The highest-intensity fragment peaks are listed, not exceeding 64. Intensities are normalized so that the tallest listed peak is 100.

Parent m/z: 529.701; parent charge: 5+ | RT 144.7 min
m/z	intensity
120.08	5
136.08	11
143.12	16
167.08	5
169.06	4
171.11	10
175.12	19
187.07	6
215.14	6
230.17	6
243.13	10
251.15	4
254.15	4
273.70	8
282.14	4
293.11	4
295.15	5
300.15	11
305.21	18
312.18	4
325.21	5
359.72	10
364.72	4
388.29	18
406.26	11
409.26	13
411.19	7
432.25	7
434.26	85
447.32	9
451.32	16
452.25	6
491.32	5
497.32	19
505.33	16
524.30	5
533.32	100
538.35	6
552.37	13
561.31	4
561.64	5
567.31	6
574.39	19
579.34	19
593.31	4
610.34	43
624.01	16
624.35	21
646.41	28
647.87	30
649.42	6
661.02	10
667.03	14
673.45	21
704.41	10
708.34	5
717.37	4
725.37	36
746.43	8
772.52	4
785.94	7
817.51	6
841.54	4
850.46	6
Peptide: [TMTpro]-EVLEGLEYLHK[TMTpro]N[Deamidated]GQIHR
Reliability: 99%
Modifications: a TMTpro tag on the N-terminus, a TMTpro tag on K11 and deamidation on N12; Calculated monoisotopic mass: 2643.4630 Da; Bonds covered: 13 of 16; From protein: Serine/threonine-protein kinase OSR1 (OXSR1, O95747); Observed mass: 2643.469 Da; Residues whose order the peaks leave open: G5-L6, G13-I15
Explained peaks: 136.08 = immonium Y, 143.12 = int. GL-CO, 169.06 = int. EG-H2O, 171.11 = int. GL, 175.12 = y1, 187.07 = int. EG, 215.14 = int. LE-CO, 243.13 = int. LE, 251.15 = int. LH, 282.14 = int. LEG-H2O, 293.11 = int. EY, 295.15 = y2-NH3, 300.15 = int. LEG, 305.21 = cleaved tag, 312.18 = y2, 406.26 = a1, 432.25 = y8³⁺, 434.26 = b1, 505.33 = a2, 524.30 = y10³⁺, 533.32 = b2, 567.31 = y11³⁺, 579.34 = y7²⁺, 593.31 = y5-NH3, 610.34 = y5, 624.01 = y13³⁺, 624.35 = y13³⁺ isotope, 646.41 = b3, 647.87 = y8²⁺, 667.03 = y14³⁺, 704.41 = y9²⁺, 708.34 = y6-NH3, 725.37 = y6, 785.94 = y10²⁺, 850.46 = y11²⁺

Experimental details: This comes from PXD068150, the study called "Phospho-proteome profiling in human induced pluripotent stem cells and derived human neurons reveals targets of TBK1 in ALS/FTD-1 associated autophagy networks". This one is from Homo sapiens. Sample conditions: method: TMTpro 18-plex, Orbitrap HCD MS2. The digest was prepared with trypsin. Fragmentation mode: HCD.